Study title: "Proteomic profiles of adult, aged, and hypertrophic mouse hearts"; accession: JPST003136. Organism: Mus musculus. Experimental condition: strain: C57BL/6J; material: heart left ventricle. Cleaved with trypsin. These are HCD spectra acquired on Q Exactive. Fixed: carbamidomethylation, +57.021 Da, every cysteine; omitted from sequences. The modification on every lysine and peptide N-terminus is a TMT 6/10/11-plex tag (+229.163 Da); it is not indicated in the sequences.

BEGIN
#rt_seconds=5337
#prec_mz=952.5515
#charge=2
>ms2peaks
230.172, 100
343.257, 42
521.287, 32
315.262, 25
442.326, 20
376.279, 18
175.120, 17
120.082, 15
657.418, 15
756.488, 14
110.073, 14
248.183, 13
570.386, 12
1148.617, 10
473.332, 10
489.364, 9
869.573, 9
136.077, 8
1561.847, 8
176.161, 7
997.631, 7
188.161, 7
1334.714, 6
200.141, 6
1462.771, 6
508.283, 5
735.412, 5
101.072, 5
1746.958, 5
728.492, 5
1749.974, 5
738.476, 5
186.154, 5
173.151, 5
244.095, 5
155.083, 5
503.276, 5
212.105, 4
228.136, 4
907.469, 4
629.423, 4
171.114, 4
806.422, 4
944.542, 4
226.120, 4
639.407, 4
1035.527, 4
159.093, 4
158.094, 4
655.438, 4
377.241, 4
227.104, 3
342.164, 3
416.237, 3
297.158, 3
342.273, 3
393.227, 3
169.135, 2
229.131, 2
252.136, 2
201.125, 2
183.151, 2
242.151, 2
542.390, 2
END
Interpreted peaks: 175.120: y1 | 393.227: y3 | 521.287: y4 | 806.422: y7 | 907.469: y8 | 1035.527: y9 | 1148.617: y10 | 1334.714: y12 | 1462.771: y13 | 1561.847: y14 | 343.257: b1 | 442.326: b2 | 570.386: b3 | 657.418: b4 | 756.488: b5 | 869.573: b6 | 997.631: b7 | 158.094: y1-NH3 | 229.131: y2-NH3 | 503.276: y4-H2O | 639.407: b4-H2O | 738.476: b5-H2O | 315.262: a1 | 542.390: a3 | 629.423: a4 | 728.492: a5 | 171.114: int. AV | 200.141: int. VQ-CO | 228.136: int. VQ | 242.151: int. IQ | 244.095: int. DQ | 101.072: immonium Q | 120.082: immonium F | 230.172: tag ion
Rank 1: IVQSVIQTAVDQFAR [90%]
Modifications: only the fixed ones | Precursor error: +8.1 ppm | Explained intensity: 71% | Source protein: A-kinase anchor protein 12 (Akap12, Q9WTQ5) | Organism: Mus musculus